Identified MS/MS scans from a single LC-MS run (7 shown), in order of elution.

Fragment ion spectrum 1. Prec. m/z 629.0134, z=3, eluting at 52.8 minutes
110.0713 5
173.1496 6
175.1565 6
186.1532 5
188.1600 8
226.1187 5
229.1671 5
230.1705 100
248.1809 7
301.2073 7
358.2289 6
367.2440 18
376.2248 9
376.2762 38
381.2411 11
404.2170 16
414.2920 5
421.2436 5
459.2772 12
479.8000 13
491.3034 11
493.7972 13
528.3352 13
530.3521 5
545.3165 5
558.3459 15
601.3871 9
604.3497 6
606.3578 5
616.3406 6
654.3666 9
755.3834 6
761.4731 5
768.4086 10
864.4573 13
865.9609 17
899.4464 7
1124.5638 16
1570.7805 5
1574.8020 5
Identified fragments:
| m/z | ion |
|---|---|
| 376.2762 | y1 +K[+229.1629] |
| 491.3034 | y2 +D |
| 654.3666 | y3 +Y |
| 768.4086 | y4 +N |
| 899.4464 | y5 +M |
| 1124.5638 | y7 +PQ |
| 404.2170 | b1 +[+229.1629]-C[+71.0371] |
| 761.4731 | b2 +K[+229.1629] |
| 381.2411 | b2^2+ |
| 493.7972 | b4^2+ +PQ |
| 616.3406 | b6^2+ +MN |
| 755.3834 | b8^2+ +YD |
| 376.2248 | a1 |
| 230.1705 | tag ion |
Candidate peptides:
1. [+229.1629]-C[+71.0371]K[+229.1629]PQMNYDK[+229.1629] | good, 90%

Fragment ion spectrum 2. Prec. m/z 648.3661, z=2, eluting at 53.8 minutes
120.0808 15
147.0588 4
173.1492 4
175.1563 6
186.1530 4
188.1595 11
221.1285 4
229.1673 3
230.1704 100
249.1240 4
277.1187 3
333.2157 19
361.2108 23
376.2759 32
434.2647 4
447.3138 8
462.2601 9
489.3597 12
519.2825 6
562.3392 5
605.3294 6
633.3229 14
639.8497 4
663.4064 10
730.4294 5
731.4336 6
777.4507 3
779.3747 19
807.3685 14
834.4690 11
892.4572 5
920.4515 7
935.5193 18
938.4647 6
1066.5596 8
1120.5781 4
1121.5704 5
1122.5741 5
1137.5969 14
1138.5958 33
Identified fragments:
| m/z | ion |
|---|---|
| 376.2759 | y1 +K[+229.1629] |
| 489.3597 | y2 +L |
| 663.4064 | y3 +C[+71.0371] |
| 777.4507 | y4 +N |
| 834.4690 | y5 +G |
| 935.5193 | y6 +T |
| 361.2108 | b1 +[+229.1629]-M |
| 462.2601 | b2 +T |
| 519.2825 | b3 +G |
| 633.3229 | b4 +N |
| 807.3685 | b5 +C[+71.0371] |
| 920.4515 | b6 +L |
| 333.2157 | a1 |
| 434.2647 | a2 |
| 605.3294 | a4 |
| 779.3747 | a5 |
| 892.4572 | a6 |
| 639.8497 | parent-NH3^2+ |
| 230.1704 | tag ion |
Candidate peptides:
1. [+229.1629]-MTGNC[+71.0371]LK[+229.1629] | good, 90%

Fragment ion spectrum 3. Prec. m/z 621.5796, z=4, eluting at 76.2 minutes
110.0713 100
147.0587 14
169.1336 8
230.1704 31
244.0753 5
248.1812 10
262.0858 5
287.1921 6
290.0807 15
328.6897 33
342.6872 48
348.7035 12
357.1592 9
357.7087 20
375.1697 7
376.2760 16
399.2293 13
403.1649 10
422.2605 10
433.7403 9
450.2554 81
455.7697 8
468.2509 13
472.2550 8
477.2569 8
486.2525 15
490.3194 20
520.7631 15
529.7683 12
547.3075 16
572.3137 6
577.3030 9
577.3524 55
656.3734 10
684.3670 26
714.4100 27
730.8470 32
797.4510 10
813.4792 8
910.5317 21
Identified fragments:
| m/z | ion |
|---|---|
| 376.2760 | y1 +K[+229.1629] |
| 490.3194 | y2 +N |
| 577.3524 | y3 +S |
| 714.4100 | y4 +H |
| 357.7087 | y4^2+ |
| 813.4792 | y5 +V |
| 910.5317 | y6 +P |
| 455.7697 | y6^2+ |
| 287.1921 | b1 +[+229.1629]-G |
| 450.2554 | b2 +Y |
| 547.3075 | b3 +P |
| 684.3670 | b4 +H |
| 342.6872 | b4^2+ |
| 797.4510 | b5 +L |
| 399.2293 | b5^2+ |
| 486.2525 | b6^2+ +C[+71.0371] |
| 529.7683 | b7^2+ +S |
| 730.8470 | b10^2+ +IC[+71.0371]D |
| 348.7035 | y4-H2O^2+ |
| 520.7631 | b7-H2O^2+ |
| 577.3030 | b8-H2O^2+ |
| 422.2605 | a2 |
| 656.3734 | a4 |
| 244.0753 | int C[+71.0371]S-H2O |
| 262.0858 | int C[+71.0371]S |
| 290.0807 | int C[+71.0371]D |
| 357.1592 | int LC[+71.0371]S-H2O |
| 375.1697 | int LC[+71.0371]S |
| 403.1649 | int IC[+71.0371]D |
| 110.0713 | imm. H |
| 230.1704 | tag ion |
Candidate peptides:
1. [+229.1629]-GYPHLC[+71.0371]SIC[+71.0371]DLPVHSNK[+229.1629] | good, 90%

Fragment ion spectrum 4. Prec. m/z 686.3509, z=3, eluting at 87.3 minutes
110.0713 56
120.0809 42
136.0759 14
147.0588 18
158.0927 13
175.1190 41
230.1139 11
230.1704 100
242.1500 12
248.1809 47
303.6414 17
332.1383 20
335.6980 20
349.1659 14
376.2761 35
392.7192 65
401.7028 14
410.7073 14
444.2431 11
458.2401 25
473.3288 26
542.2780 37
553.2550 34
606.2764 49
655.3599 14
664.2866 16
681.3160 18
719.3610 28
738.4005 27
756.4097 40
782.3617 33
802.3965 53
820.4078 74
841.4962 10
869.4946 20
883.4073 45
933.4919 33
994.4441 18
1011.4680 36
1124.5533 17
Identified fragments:
| m/z | ion |
|---|---|
| 175.1190 | y1 +R |
| 349.1659 | y2 +C[+71.0371] |
| 553.2550 | y4 +GF |
| 681.3160 | y5 +Q |
| 782.3617 | y6 +T |
| 883.4073 | y7 +T |
| 1011.4680 | y8 +Q |
| 1124.5533 | y9 +I |
| 606.2764 | b3 +[+229.1629]-M[+15.9949]ND |
| 719.3610 | b4 +L |
| 820.4078 | b5 +T |
| 933.4919 | b6 +I |
| 158.0927 | y1-NH3 |
| 332.1383 | y2-NH3 |
| 664.2866 | y5-NH3 |
| 994.4441 | y8-NH3 |
| 542.2780 | b3-CH4SO |
| 655.3599 | b4-CH4SO |
| 756.4097 | b5-CH4SO |
| 802.3965 | b5-H2O |
| 869.4946 | b6-CH4SO |
| 230.1139 | int QT |
| 242.1500 | int IQ |
| 444.2431 | int IQTT |
| 120.0809 | imm. F |
| 230.1704 | tag ion |
Candidate peptides:
1. [+229.1629]-M[+15.9949]NDLTIIQTTQGFC[+71.0371]R | good, 90%

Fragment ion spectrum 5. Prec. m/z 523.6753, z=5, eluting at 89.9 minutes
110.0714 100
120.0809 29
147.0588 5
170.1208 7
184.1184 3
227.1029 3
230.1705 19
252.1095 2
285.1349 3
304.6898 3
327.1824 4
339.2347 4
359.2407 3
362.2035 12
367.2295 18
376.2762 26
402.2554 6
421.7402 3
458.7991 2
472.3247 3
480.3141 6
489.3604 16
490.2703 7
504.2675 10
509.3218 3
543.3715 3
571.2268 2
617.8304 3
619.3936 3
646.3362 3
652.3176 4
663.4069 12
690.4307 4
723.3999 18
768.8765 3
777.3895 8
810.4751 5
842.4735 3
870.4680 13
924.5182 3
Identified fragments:
| m/z | ion |
|---|---|
| 376.2762 | y1 +K[+229.1629] |
| 489.3604 | y2 +L |
| 663.4069 | y3 +C[+71.0371] |
| 810.4751 | y4 +F |
| 924.5182 | y5 +N |
| 367.2295 | b1 +[+229.1629]-H |
| 184.1184 | b1^2+ |
| 480.3141 | b2 +L |
| 304.6898 | b3^2+ +Q |
| 723.3999 | b4 +D |
| 362.2035 | b4^2+ |
| 870.4680 | b5 +F |
| 504.2675 | b6^2+ +H |
| 617.8304 | b8^2+ +LN |
| 646.3362 | b9^2+ +G |
| 777.3895 | b11^2+ +FD |
| 768.8765 | b11-NH3^2+ |
| 339.2347 | a1 |
| 842.4735 | a5 |
| 252.1095 | int HN |
| 285.1349 | int FH |
| 110.0714 | imm. H |
| 120.0809 | imm. F |
| 230.1705 | tag ion |
Candidate peptides:
1. [+229.1629]-HLQDFHLNGFDHNFC[+71.0371]LK[+229.1629] | good, 90%

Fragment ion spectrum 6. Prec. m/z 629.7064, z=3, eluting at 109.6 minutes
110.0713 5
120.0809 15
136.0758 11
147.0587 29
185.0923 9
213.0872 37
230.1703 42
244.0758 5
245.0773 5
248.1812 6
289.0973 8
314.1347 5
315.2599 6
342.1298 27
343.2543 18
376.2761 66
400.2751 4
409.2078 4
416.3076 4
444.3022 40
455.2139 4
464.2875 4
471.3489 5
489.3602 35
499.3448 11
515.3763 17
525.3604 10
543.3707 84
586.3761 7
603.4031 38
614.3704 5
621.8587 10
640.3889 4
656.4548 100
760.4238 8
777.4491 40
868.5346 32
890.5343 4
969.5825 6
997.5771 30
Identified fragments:
| m/z | ion |
|---|---|
| 376.2761 | y1 +K[+229.1629] |
| 489.3602 | y2 +L |
| 603.4031 | y3 +N |
| 777.4491 | y4 +C[+71.0371] |
| 890.5343 | y5 +I |
| 343.2543 | b1 +[+229.1629]-L |
| 444.3022 | b2 +T |
| 543.3707 | b3 +V |
| 656.4548 | b4 +L |
| 868.5346 | b6 +PD |
| 997.5771 | b7 +E |
| 471.3489 | y2-H2O |
| 586.3761 | y3-NH3 |
| 760.4238 | y4-NH3 |
| 525.3604 | b3-H2O |
| 315.2599 | a1 |
| 416.3076 | a2 |
| 515.3763 | a3 |
| 969.5825 | a7 |
| 185.0923 | int PD-CO |
| 213.0872 | int PD |
| 245.0773 | int DE |
| 289.0973 | int C[+71.0371]N |
| 342.1298 | int PDE |
| 455.2139 | int LPDE |
| 230.1703 | tag ion |
Candidate peptides:
1. [+229.1629]-LTVLPDEIC[+71.0371]NLK[+229.1629] | good, 90%

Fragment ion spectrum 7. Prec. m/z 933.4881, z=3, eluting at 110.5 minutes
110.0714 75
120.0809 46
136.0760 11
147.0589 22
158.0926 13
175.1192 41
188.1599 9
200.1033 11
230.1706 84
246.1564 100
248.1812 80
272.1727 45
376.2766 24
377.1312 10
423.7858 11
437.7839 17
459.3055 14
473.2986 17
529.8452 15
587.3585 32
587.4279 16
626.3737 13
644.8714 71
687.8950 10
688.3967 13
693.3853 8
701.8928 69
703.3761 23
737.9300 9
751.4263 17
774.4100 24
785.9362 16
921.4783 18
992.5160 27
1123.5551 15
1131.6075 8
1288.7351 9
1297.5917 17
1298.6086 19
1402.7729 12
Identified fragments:
| m/z | ion |
|---|---|
| 175.1192 | y1 +R |
| 246.1564 | y2 +A |
| 703.3761 | y7 |
| 774.4100 | y8 +A |
| 921.4783 | y9 +F |
| 992.5160 | y10 +A |
| 1123.5551 | y11 +M |
| 1297.5917 | y12 +C[+71.0371] |
| 587.4279 | b1 +[+229.1629]-K[+229.1629] |
| 437.7839 | b3^2+ +IC[+71.0371] |
| 473.2986 | b4^2+ +A |
| 529.8452 | b5^2+ +L |
| 587.3585 | b6^2+ +D |
| 1288.7351 | b7 +D |
| 644.8714 | b7^2+ |
| 1402.7729 | b8 +N |
| 701.8928 | b8^2+ |
| 751.4263 | b9^2+ +V |
| 158.0926 | y1-NH3 |
| 693.3853 | b8-NH3^2+ |
| 377.1312 | int C[+71.0371]MA |
| 120.0809 | imm. F |
| 230.1706 | tag ion |
Candidate peptides:
1. [+229.1629]-K[+229.1629]IC[+71.0371]ALDDNVC[+71.0371]MAFAGLTADAR | good, 90%

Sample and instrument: Sample origin: Homo sapiens. Sample conditions: strain: HUDEP2; material: cells; mixed conditions: wild type and HBB knockout. Digest: trypsin. Instrument: LTQ Orbitrap; fragmentation: HCD.